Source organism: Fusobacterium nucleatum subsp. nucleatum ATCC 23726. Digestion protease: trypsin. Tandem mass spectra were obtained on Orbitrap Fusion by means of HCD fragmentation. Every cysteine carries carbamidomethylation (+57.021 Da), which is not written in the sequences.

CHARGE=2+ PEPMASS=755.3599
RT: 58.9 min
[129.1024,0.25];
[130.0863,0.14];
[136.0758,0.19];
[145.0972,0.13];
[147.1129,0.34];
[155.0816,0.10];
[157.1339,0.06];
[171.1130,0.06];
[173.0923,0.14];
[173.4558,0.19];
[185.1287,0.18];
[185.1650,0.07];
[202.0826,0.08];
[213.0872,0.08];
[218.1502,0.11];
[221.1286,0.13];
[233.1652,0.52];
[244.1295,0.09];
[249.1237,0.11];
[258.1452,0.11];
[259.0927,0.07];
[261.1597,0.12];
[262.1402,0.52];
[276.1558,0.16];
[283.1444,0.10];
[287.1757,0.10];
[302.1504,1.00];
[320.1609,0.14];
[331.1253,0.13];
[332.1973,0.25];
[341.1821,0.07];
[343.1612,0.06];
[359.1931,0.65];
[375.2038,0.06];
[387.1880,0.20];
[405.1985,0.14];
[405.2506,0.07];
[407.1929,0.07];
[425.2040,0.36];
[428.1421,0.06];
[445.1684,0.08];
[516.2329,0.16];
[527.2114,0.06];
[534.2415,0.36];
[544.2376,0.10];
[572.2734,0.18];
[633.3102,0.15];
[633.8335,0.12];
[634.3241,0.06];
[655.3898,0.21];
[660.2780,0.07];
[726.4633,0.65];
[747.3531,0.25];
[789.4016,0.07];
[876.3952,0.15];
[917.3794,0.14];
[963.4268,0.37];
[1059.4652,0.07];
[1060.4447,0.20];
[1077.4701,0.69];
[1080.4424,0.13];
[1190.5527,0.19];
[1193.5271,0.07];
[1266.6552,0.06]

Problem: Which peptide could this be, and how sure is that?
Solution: ATFINSENVEEEK (almost certain, 99%)

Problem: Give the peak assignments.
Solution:
- 129.10: y1-H2O
- 130.09: y1-NH3
- 145.10: a2
- 147.11: y1
- 155.08: b2-H2O
- 173.09: b2
- 202.08: int(NS)
- 221.13: int(TF-CO)
- 233.17: int(FI-CO)
- 249.12: int(TF)
- 258.15: y2-H2O
- 259.09: int(EE)
- 261.16: int(FI)
- 276.16: y2
- 302.15: b3-H2O
- 320.16: b3
- 331.13: int(NSE)
- 343.16: int(ENV)
- 375.20: int(FIN)
- 387.19: y3-H2O
- 405.20: y3
- 445.17: int(NSEN)
- 516.23: y4-H2O
- 534.24: y4
- 633.31: y5
- 634.32: b6
- 747.35: y6
- 876.40: y7
- 963.43: y8
- 1059.47: y9-H2O
- 1060.44: y9-NH3
- 1077.47: y9
- 1190.55: y10